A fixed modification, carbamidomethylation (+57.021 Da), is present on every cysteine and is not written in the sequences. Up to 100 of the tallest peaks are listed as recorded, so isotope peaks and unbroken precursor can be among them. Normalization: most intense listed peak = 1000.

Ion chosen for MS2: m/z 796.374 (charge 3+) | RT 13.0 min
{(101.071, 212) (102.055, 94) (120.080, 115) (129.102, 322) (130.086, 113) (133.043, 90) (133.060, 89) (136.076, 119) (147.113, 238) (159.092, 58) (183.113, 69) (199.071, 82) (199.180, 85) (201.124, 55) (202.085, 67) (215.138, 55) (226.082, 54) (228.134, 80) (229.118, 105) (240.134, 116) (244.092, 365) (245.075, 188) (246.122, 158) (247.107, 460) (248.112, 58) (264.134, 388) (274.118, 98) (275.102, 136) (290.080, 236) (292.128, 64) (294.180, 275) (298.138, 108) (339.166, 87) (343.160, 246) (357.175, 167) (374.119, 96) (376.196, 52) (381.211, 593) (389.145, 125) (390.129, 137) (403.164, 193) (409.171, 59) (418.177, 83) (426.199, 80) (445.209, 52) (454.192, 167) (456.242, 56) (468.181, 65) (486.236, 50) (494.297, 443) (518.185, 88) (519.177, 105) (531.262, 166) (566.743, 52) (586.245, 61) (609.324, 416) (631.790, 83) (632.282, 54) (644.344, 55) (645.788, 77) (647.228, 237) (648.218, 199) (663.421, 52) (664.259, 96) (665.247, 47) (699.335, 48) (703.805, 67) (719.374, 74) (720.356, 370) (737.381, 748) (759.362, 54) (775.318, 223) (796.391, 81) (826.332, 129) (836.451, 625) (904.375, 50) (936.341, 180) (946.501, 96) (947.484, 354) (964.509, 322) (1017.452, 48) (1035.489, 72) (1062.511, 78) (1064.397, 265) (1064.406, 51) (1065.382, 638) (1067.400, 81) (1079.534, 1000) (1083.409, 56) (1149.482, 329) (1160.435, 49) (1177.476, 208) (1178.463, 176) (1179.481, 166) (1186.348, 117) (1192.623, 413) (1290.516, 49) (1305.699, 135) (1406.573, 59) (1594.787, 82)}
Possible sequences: {"QYDEEKCELLDQVQDLSFK": "99%"}
Matched intensity: 77%; Backbone bonds with an ion: 14 of 18; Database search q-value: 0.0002; Residues the ladder does not order: Q1-Y2, D3-E5, C7-E8
Assignments: a1 (101.071), immonium E (102.055), immonium F (120.080), y1-H2O (129.102), y1-NH3 (130.086), immonium C(cam) (133.043), immonium Y (136.076), y1 (147.113), internal LS-H2O (183.113), internal LS (201.124), internal QV (228.134), internal LD (229.118), internal DQ (244.092), internal DE (245.075), a2 (264.134), b2-H2O (274.118), b2-NH3 (275.102), internal CE (290.080), b2 (292.128), y2 (294.180), internal DQV (343.160), internal LDQ (357.175), internal DEE (374.119), y3 (381.211), b3-H2O (389.145), b3-NH3 (390.129), internal CEL (403.164), internal EKC (418.177), internal LDQV (456.242), b7-H2O++ (468.181), y4 (494.297), b4-H2O (518.185), y9-H2O++ (531.262), y5 (609.324), y11-H2O++ (644.344), b10-H2O++ (645.788), b5-H2O (647.228), b5-NH3 (648.218), b5 (665.247), y17+++ (699.335), y6-H2O (719.374), y6-NH3 (720.356), y6 (737.381), b6-H2O (775.318), y7 (836.451), b7-NH3 (936.341), y8-H2O (946.501), y8-NH3 (947.484), y8 (964.509), y9-NH3 (1062.511), b8-H2O (1064.397), b8-NH3 (1065.382), y9 (1079.534), b9-H2O (1177.476), b9-NH3 (1178.463), y10 (1192.623), y11 (1305.699), b11-NH3 (1406.573), y13 (1594.787)

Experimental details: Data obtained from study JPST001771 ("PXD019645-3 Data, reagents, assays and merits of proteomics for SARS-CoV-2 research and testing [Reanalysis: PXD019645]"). The proteins underwent trypsin digestion. The data come from Orbitrap Fusion Lumos.